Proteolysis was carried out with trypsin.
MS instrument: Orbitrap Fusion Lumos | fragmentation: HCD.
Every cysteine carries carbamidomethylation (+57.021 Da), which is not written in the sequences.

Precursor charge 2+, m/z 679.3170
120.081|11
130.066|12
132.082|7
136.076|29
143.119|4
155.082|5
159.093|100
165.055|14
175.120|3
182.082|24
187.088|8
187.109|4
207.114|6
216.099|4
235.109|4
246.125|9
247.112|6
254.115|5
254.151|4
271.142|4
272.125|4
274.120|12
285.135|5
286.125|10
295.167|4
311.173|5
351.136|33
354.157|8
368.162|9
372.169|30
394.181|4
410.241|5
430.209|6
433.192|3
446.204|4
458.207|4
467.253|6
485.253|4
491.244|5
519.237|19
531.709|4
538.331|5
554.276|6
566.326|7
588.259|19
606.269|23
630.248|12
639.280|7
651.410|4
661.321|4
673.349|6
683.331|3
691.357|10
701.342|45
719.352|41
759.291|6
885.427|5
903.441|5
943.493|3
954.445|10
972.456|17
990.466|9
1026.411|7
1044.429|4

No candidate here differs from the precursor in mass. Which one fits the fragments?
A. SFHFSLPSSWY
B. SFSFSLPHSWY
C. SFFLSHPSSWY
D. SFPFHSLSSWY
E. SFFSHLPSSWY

A.

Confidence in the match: high
What each peak is: [(120.081, "Imm-F"), (136.076, "Imm-Y"), (159.093, "Imm-W"), (182.082, "y1+"), (207.114, "a2+"), (235.109, "b2+"), (246.125, "int SW-CO"), (254.115, "int PSS-H2O"), (272.125, "int PSS"), (274.120, "int SW"), (285.135, "int FH"), (354.157, "b3-H2O+"), (368.162, "y2+"), (372.169, "b3+"), (458.207, "int PSSW"), (485.253, "int HFSL"), (491.244, "a4+"), (519.237, "b4+"), (588.259, "b5-H2O+"), (606.269, "b5+"), (639.280, "y5+"), (691.357, "a6+"), (701.342, "b6-H2O+"), (719.352, "b6+"), (885.427, "b8-H2O+"), (903.441, "b8+"), (972.456, "b9-H2O+"), (990.466, "b9+")]